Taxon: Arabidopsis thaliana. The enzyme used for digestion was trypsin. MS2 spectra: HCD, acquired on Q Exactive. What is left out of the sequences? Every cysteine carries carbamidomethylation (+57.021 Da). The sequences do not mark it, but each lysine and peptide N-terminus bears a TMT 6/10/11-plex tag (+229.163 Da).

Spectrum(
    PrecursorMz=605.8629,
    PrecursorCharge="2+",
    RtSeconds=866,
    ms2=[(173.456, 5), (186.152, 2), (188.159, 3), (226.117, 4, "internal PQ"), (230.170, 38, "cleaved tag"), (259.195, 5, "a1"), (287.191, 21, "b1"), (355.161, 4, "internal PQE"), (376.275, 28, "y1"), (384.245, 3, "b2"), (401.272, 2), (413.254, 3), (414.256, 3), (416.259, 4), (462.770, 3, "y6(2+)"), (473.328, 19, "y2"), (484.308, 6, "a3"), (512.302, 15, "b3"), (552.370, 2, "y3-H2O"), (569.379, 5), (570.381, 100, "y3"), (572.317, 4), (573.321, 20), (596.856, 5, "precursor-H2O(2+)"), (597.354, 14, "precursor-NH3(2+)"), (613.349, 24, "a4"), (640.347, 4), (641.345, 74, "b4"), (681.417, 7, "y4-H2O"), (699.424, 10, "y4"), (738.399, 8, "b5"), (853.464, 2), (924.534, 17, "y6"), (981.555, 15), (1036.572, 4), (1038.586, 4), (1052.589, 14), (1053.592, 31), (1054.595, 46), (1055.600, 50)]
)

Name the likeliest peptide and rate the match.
{"GPQEPPK": "99%"}